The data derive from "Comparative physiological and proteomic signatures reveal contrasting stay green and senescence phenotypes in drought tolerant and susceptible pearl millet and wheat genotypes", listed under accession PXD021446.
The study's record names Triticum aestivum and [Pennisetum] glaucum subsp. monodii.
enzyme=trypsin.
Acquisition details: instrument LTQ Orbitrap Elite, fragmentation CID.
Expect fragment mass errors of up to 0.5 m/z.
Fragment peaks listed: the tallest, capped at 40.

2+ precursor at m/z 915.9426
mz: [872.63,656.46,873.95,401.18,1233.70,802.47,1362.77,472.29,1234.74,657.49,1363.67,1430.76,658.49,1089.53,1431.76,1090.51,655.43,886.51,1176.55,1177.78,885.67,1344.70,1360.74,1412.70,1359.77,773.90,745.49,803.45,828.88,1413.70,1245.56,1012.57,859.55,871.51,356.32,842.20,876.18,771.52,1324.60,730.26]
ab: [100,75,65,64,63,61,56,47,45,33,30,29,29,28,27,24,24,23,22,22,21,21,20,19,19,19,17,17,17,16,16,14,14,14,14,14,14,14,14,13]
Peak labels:
mz,ion
356.32,b4
401.18,y3
472.29,y4
655.43,b7
745.49,y6
773.90,y14++
802.47,y7
803.45,y7 iso1
886.51,y8-NH3
1012.57,b10-NH3
1089.53,y9
1090.51,y9 iso1
1176.55,y10
1233.70,y11
1234.74,y11 iso1
1344.70,y12-H2O
1359.77,b13
1360.74,b13 iso1
1362.77,y12
1363.67,y12 iso1
1412.70,b14-H2O
1430.76,b14
1431.76,b14 iso1
Likeliest peptide: NLGAIEGSWTGSWAPER
Confidence: 99%
Mods: none; Formula: C81H119N23O26; Intensity explained: 59%; Measured neutral mass: 1829.871 Da